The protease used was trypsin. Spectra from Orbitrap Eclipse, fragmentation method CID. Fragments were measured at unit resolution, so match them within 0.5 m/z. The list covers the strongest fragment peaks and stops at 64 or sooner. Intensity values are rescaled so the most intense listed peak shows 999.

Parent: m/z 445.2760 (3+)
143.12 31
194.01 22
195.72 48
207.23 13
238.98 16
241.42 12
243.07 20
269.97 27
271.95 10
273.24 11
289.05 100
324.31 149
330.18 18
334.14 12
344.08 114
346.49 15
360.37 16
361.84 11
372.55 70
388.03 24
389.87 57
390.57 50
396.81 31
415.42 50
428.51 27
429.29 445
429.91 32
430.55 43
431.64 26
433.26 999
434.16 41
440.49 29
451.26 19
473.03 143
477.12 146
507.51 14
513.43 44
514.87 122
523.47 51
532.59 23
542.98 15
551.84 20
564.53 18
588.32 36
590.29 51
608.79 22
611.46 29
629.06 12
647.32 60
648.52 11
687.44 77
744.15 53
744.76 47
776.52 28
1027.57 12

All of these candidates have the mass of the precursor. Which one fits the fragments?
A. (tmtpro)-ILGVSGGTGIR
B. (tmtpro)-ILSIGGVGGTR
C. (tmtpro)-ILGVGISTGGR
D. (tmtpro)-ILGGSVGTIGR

(C)

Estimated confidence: 0.99
Annotation: y3 at 289.05, y4++ at 195.72, y5 at 477.12, y6 at 590.29, y7 at 647.32, y7++ at 324.31, b3 at 588.32, b4 at 687.44, b4++ at 344.08, b6++ at 429.29, b7++ at 473.03, b8++ at 523.47, b9++ at 551.84, b2-H2O at 513.43, y7 isotope at 648.52